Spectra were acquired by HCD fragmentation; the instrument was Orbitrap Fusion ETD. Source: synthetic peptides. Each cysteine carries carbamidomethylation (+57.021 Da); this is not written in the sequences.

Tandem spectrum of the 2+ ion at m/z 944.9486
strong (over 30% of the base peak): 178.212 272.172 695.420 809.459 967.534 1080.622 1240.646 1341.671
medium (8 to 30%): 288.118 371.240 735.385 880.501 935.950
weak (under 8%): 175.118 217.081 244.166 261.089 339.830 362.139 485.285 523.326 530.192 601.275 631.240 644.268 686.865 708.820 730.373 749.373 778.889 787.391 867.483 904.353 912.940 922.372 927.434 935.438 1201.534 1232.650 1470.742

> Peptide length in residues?
Peptide length = 17 residues.

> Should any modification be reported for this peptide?
No.

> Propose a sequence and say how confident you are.
  METGETCISANPLNVPR (0.99)

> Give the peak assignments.
175.118 y1; 272.172 y2; 371.240 y3; 485.285 y4; 695.420 y6; 809.459 y7; 880.501 y8; 967.534 y9; 1080.622 y10; 1240.646 y11; 1341.671 y12; 1470.742 y13; 261.089 b2; 362.139 b3; 922.372 b8; 530.192 b5-H2O; 631.240 b6-H2O; 904.353 b8-H2O; 935.950 precursor-H2O 2+; 288.118 int(ETG)